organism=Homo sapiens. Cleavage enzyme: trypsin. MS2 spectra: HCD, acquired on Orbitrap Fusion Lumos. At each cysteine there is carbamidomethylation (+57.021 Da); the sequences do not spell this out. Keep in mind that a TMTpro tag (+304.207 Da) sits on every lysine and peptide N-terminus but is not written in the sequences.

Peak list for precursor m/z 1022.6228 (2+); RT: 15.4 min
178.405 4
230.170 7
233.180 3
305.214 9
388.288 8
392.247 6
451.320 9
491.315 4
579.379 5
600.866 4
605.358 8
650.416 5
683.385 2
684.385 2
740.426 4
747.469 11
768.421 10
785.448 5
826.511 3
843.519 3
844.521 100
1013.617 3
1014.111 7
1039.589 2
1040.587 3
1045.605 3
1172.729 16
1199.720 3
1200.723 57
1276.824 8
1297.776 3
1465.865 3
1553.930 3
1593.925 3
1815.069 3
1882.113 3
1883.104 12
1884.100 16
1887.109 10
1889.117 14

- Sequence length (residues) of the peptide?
  10 residues.

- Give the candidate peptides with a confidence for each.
  SVNYKPPAQK
Match probability: 0.99

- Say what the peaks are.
  451.320 = y1, 579.379 = y2, 650.416 = y3, 747.469 = y4, 844.521 = y5, 1276.824 = y6, 1553.930 = y8, 392.247 = b1, 491.315 = b2, 605.358 = b3, 768.421 = b4, 1200.723 = b5, 600.866 = b5(2+), 1297.776 = b6, 1465.865 = b8, 1593.925 = b9, 740.426 = a4, 1172.729 = a5, 1013.617 = precursor-H2O(2+), 1014.111 = precursor-NH3(2+), 305.214 = tag ion

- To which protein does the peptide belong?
  Rho GDP-dissociation inhibitor 1 (ARHGDIA, P52565), residues 24 to 33.

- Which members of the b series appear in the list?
  b1, b2, b3, b4, b5, b6, b8 and b9.